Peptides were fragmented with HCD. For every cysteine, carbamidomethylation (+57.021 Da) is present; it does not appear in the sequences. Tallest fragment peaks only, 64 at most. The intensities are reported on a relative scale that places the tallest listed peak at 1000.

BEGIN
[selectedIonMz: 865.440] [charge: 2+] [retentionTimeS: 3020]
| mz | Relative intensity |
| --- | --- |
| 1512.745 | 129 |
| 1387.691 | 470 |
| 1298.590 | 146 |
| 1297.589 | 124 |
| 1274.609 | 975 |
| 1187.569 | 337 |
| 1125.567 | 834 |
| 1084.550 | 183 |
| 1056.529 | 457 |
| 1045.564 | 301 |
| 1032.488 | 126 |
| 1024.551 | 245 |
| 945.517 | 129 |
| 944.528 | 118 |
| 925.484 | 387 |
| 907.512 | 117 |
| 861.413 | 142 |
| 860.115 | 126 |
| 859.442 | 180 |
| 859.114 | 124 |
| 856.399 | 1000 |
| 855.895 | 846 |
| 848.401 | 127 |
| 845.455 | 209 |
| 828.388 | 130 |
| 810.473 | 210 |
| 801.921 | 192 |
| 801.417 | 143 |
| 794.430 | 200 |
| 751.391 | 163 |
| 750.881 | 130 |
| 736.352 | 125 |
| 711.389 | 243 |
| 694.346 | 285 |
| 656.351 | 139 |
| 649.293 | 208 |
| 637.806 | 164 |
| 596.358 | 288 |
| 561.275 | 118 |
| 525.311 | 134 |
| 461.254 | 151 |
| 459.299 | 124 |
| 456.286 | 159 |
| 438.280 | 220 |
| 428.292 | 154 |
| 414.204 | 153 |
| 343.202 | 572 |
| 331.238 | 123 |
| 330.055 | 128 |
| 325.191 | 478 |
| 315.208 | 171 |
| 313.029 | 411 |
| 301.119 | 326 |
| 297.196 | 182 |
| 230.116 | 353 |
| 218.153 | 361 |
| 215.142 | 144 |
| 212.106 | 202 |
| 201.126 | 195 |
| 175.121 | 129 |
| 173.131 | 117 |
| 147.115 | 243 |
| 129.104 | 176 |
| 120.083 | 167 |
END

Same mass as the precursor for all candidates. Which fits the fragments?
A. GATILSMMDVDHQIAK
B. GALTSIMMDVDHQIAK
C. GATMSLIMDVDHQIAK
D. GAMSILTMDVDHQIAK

A, namely GATILSMMDVDHQIAK.

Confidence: very strong, 99%
Interpreted peaks: 129.104 y1-H2O; 147.115 y1; 201.126 y2-NH3; 212.106 b3-H2O; 215.142 internal TI; 218.153 y2; 230.116 b3; 315.208 a4; 325.191 b4-H2O; 331.238 y3; 343.202 b4; 428.292 a5; 438.280 b5-H2O; 456.286 b5; 459.299 y4; 525.311 b6-H2O; 596.358 y5; 637.806 y11^2+; 656.351 b7-H2O; 694.346 y12^2+; 711.389 y6; 801.417 y14^2+; 801.921 y14^2+ iso1; 925.484 y8; 1056.529 y9; 1187.569 y10; 1274.609 y11; 1387.691 y12; 1512.745 b14